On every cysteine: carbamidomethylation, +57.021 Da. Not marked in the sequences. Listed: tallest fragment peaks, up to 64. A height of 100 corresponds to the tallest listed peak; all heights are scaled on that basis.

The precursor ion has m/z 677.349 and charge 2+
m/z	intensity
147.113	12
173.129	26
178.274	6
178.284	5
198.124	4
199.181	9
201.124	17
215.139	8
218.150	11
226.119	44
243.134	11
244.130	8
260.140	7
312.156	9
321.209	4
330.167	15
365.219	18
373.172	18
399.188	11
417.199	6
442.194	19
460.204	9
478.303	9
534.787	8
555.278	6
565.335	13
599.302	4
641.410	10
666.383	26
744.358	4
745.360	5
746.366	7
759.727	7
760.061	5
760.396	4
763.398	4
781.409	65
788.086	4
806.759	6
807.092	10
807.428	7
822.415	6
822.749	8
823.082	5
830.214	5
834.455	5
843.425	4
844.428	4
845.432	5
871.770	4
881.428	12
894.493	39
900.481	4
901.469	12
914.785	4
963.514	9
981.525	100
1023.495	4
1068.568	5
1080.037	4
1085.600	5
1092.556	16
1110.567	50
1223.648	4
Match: [Carbamyl]-SLESLDTSLFAK
Conf.: 90%
Competing matches: none
Formula: C59H96N14O22; Calculated monoisotopic mass: 1352.6824 Da; Explained intensity: 69%; Residues whose order the peaks leave open: none
Annotation:
m/z 147.113: y1
m/z 201.124: y2-NH3
m/z 215.139: int. LE-CO
m/z 218.150: y2
m/z 226.119: b2-H2O
m/z 243.134: int. LE
m/z 244.130: b2
m/z 312.156: int. LES-H2O
m/z 330.167: int. LES
m/z 365.219: y3
m/z 373.172: b3
m/z 417.199: int. SLDT
m/z 442.194: b4-H2O
m/z 460.204: b4
m/z 478.303: y4
m/z 555.278: b5-H2O
m/z 565.335: y5
m/z 666.383: y6
m/z 763.398: y7-H2O
m/z 781.409: y7
m/z 894.493: y8
m/z 963.514: y9-H2O
m/z 981.525: y9
m/z 1092.556: y10-H2O
m/z 1110.567: y10
m/z 1223.648: y11

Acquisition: Species in the dataset: Homo sapiens and Mus musculus. PAC digest on HILIC beads (KingFisher) with trypsin; nanoLC on 25 cm Aurora C18 column, 70 min gradient; Orbitrap Fusion Lumos, DIA mode (45 windows). Experimental condition: genotype: JMJD5 catalytically dead mutant. The protease here was trypsin. These are HCD spectra acquired on Orbitrap Fusion Lumos.